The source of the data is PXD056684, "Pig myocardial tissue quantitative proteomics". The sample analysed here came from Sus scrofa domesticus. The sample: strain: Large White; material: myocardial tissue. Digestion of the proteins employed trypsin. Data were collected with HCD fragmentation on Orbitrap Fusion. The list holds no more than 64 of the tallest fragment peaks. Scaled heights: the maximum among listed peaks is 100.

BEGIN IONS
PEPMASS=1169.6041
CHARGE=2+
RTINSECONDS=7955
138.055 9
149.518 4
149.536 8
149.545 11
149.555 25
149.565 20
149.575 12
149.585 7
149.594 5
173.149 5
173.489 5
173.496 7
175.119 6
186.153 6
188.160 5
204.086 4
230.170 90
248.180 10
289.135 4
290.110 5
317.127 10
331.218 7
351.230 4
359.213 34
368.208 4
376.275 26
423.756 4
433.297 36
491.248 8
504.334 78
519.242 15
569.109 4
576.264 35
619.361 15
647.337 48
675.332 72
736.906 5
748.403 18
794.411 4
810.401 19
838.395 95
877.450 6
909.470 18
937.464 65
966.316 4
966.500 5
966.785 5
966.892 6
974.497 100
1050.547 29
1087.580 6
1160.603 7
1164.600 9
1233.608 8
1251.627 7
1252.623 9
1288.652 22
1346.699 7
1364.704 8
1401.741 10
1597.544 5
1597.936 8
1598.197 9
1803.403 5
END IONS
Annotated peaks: whole tag = 230.17; internal-C[+57.0215]GV = 317.13; a(1) = 331.22; b(1) = 359.21; y(1) = 376.28; y(2) = 433.30; a(2) = 491.25; y(3) = 504.33; b(2) = 519.24; b(3) = 576.26; y(4) = 619.36; a(4) = 647.34; b(4) = 675.33; y(5) = 748.40; a(5) = 810.40; b(5) = 838.40; y(6) = 877.45; a(6) = 909.47; b(6) = 937.46; y(7) = 974.50; b(7) = 1050.55; y(8) = 1087.58; precursor-H2O^2+ = 1160.60; b(9) = 1164.60; b(10)-H2O = 1233.61; b(10) = 1251.63; b(10) iso1 = 1252.62; y(11) = 1288.65; b(11)-H2O = 1346.70; b(11) = 1364.70; y(12) = 1401.74
Putative peptide: [+229.1629]-EC[+57.0215]GVYVIGGSIPEEDAGK[+229.1629]
How sure: almost certain, 99%
Alternatives: nothing close
Mods: a TMT 6/10/11-plex tag on the N-terminus, carbamidomethylation on C2 and a TMT 6/10/11-plex tag on K18 | Molecular formula: C96[13C]8H166N22[15N]2O34S | Monoisotopic mass: 2337.1928 Da | Cleavages seen: 16 of 17 | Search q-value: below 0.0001 | Observed mass: 2337.194 Da | Residues whose order the peaks leave open: none